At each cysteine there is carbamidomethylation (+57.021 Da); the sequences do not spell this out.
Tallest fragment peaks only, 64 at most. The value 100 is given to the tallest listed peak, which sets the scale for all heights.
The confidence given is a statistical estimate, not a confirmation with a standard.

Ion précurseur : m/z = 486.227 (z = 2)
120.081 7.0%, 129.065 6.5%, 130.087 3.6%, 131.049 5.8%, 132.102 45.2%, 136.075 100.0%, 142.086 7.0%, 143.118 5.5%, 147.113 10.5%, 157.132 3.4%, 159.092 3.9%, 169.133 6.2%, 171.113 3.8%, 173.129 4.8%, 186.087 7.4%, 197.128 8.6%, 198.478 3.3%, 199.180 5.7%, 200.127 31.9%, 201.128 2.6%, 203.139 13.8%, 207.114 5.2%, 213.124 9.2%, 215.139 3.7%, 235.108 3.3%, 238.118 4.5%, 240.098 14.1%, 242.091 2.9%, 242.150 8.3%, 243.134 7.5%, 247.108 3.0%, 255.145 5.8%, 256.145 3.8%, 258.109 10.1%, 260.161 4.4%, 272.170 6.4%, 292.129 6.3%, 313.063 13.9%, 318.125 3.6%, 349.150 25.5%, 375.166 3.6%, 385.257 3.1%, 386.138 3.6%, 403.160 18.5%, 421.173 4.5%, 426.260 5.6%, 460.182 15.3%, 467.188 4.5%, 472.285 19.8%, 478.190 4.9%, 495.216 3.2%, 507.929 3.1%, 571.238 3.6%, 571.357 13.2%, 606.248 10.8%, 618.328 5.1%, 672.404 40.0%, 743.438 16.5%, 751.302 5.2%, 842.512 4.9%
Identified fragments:
132.102	y1 +L
203.139	y2 +A
258.109	b2 +EQ
421.173	b3 +Y
478.190	b4 +G
606.248	b5 +Q
240.098	b2-H2O
403.160	b3-H2O
460.182	b4-H2O
751.302	b6-H2O
349.150	int QYG
136.075	Y immonium
Likeliest peptide: EQYGQYAL - near certain
Modified residues: none; Chemical formula: C44H62N10O15; Explained intensity: 43%; Cleavages seen: 6 of 7; Precursor neutral mass: 970.439 Da

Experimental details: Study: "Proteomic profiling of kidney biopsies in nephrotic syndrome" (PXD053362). The sample was sourced from Homo sapiens. Cleavage enzyme: trypsin. The instrument in this experiment was Orbitrap Exploris 480; ions were fragmented by HCD.